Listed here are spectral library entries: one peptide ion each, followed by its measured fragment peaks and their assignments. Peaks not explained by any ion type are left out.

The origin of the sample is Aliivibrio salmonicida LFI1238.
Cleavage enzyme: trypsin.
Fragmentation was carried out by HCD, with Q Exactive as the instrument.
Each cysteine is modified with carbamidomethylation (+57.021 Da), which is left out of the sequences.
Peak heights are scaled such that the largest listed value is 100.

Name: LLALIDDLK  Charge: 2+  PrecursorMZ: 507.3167
84.08, 3 = imm(K-NH3); 86.10, 100 = imm(L/I)
129.10, 5 = y1-H2O; 130.09, 2 = y1-NH3
147.11, 6 = y1; 157.13, 7 = int. LA-CO
185.13, 6 = int. LA; 199.18, 48 = a2
201.12, 1 = int. ID-CO; 227.18, 21 = b2
229.12, 1 = int. ID; 260.20, 8 = y2
298.21, 8 = b3; 344.15, 5 = int. IDD
375.22, 3 = y3; 457.23, 2 = int. LIDD
490.25, 4 = y4; 603.34, 5 = y5
716.42, 3 = y6; 787.46, 9 = y7
Confidence in the match: 99%

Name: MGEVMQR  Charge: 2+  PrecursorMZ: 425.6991
72.08, 12 = imm(V); 84.04, 7 = imm(E-H2O)
102.06, 8 = imm(E); 104.05, 100 = imm(M)
159.08, 14 = int. GE-CO; 161.07, 8 = a2
175.12, 13 = y1; 187.07, 5 = int. GE
189.07, 21 = b2; 303.18, 6 = y2
318.11, 11 = b3; 434.22, 13 = y3
533.29, 12 = y4; 662.33, 5 = y5
719.35, 11 = y6
Confidence in the match: 99%

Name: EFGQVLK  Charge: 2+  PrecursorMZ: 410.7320
72.08, 26 = imm(V); 84.04, 13 = imm(E-H2O)
84.08, 24 = imm(K-NH3); 86.10, 100 = imm(L/I)
101.07, 10 = imm(Q); 102.06, 9 = a1
120.08, 43 = imm(F); 129.10, 23 = y1-H2O
130.09, 23 = y1-NH3; 147.11, 38 = y1
186.09, 22 = int. GQ; 249.12, 8 = a2
259.11, 11 = b2-H2O; 260.20, 15 = y2
285.16, 8 = int. GQV; 333.16, 8 = int. FGQ
359.26, 10 = y3; 444.19, 4 = b4-H2O
527.32, 5 = y5-NH3; 544.34, 13 = y5
Confidence in the match: 99%

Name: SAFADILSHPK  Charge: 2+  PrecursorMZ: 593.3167
84.08, 6 = imm(K-NH3); 86.10, 24 = imm(L/I)
110.07, 14 = imm(H); 120.08, 100 = imm(F)
129.10, 9 = y1-H2O; 130.09, 2 = y1-NH3
131.08, 23 = a2; 147.11, 5 = y1
159.08, 16 = b2; 191.12, 15 = int. AF-CO
201.12, 3 = int. LS; 219.11, 11 = int. AF
225.10, 3 = int. SH; 226.15, 3 = y2-H2O
235.12, 3 = int. HP; 244.17, 19 = y2
300.16, 2 = int. ADI; 306.14, 14 = b3
334.14, 11 = int. FAD; 338.18, 4 = int. LSH
381.22, 4 = y3; 468.26, 7 = y4
492.21, 2 = b5; 514.28, 3 = y9^2+
581.34, 11 = y5; 694.42, 6 = y6
809.45, 12 = y7; 880.49, 8 = y8
1027.55, 2 = y9
Confidence in the match: 99%

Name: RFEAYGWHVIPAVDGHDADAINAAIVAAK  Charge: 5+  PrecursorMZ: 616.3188
213.16, 9 = int. VI; 218.15, 18 = y2
257.12, 7 = int. NAA; 284.20, 11 = int. AIV
289.19, 33 = y3; 355.23, 8 = int. AAIV
370.21, 6 = int. AINA; 388.25, 44 = y4
501.34, 40 = y5; 524.24, 100 = b8^2+
572.38, 37 = y6; 573.78, 80 = b9^2+
630.32, 44 = b10^2+; 643.41, 21 = y7
650.98, 11 = b17^3+; 713.00, 45 = b19^3+
724.34, 9 = b6; 736.68, 34 = b20^3+
757.46, 25 = y8; 882.43, 8 = a7
910.42, 33 = b7; 1047.48, 5 = b8
1259.63, 10 = b10
Confidence in the match: 99%

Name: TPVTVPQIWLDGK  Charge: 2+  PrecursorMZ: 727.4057
129.10, 60 = y1-H2O; 130.09, 12 = y1-NH3
147.11, 19 = y1; 159.09, 16 = imm(W)
169.13, 45 = int. PV-CO; 171.11, 67 = a2
173.13, 19 = int. VT-CO; 183.11, 17 = int. VT-H2O
197.13, 40 = int. PV; 199.11, 70 = b2
201.12, 27 = int. VT; 204.13, 44 = y2
226.12, 53 = int. PQ; 280.17, 67 = b3-H2O
298.18, 67 = b3; 319.16, 25 = y3
339.20, 46 = int. PQI; 381.21, 79 = b4-H2O
399.22, 35 = b4; 432.24, 19 = y4
480.28, 30 = b5-H2O; 525.28, 19 = int. PQIW
618.32, 35 = y5; 638.37, 13 = int. PQIWL
731.41, 18 = y6; 753.39, 17 = int. PQIWLD
956.52, 100 = y8; 1156.63, 19 = y10
Confidence in the match: 99%